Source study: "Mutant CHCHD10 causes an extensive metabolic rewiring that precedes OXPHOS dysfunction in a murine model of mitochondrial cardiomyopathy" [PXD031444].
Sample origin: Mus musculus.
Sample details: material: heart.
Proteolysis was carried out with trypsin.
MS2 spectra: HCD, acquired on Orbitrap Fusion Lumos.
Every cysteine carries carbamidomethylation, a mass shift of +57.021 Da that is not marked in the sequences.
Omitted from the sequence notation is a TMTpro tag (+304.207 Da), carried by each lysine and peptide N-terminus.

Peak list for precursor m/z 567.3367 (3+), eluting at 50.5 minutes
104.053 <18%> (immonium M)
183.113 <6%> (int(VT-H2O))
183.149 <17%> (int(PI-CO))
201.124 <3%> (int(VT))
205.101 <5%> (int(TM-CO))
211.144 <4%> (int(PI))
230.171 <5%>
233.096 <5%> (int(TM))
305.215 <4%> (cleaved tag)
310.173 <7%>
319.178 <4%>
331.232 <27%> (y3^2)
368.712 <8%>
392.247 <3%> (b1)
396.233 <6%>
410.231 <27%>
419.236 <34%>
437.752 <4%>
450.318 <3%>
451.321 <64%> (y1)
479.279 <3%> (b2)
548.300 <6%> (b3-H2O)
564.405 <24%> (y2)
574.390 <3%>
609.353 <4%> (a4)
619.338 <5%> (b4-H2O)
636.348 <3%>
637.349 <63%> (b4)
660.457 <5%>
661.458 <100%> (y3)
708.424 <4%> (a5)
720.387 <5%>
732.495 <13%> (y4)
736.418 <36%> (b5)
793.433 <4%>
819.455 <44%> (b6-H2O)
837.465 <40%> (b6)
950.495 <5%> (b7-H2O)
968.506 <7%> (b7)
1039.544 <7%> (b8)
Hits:
- SSSAVTMAPIK | 99%
Formula: C62[13C]14H132N14[15N]4O22S
Explained intensity: 82%
Taxon: Mus musculus
Observed mass: 1698.988 Da
Termini: one end was not made by the enzyme
Order not shown by the fragments: S3-A4